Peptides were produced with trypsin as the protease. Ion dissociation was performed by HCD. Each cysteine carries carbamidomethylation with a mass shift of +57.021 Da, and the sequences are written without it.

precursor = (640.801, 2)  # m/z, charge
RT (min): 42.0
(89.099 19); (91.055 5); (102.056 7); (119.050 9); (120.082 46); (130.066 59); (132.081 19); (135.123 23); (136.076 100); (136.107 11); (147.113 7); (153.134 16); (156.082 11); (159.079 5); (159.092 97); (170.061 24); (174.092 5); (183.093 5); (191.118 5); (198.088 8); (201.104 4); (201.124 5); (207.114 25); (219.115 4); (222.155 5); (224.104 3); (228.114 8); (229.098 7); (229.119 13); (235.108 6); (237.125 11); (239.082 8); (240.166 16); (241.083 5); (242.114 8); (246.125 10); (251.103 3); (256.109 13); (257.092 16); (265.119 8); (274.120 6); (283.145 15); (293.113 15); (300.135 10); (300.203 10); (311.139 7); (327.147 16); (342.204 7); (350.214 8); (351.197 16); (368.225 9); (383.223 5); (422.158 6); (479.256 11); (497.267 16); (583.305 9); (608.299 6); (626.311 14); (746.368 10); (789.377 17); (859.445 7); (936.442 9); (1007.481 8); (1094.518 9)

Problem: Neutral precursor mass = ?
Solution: That works out to 1279.587 Da: (m/z − 1.00728) × 2.

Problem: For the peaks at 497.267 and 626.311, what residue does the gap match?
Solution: The two peaks differ by 129.044; this matches glutamate (E), residue mass 129.043.

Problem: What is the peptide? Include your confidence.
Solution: WSAFYEEQSK[Label:13C(6)] (very strong)

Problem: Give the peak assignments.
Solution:
* 153.134 = y1
* 240.166 = y2
* 368.225 = y3
* 497.267 = y4
* 626.311 = y5
* 789.377 = y6
* 936.442 = y7
* 1007.481 = y8
* 1094.518 = y9
* 274.120 = b2
* 135.123 = y1-H2O
* 136.107 = y1-NH3
* 222.155 = y2-H2O
* 350.214 = y3-H2O
* 351.197 = y3-NH3
* 479.256 = y4-H2O
* 608.299 = y5-H2O
* 256.109 = b2-H2O
* 327.147 = b3-H2O
* 246.125 = a2
* 159.079 = int(SA)
* 191.118 = int(AF-CO)
* 219.115 = int(AF)
* 265.119 = int(YE-CO)
* 283.145 = int(FY-CO)
* 293.113 = int(YE)
* 311.139 = int(FY)
* 422.158 = int(YEE)
* 102.056 = imm(E)
* 120.082 = imm(F)
* 136.076 = imm(Y)
* 159.092 = imm(W)

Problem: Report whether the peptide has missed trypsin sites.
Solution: Zero.

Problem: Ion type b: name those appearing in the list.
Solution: b2.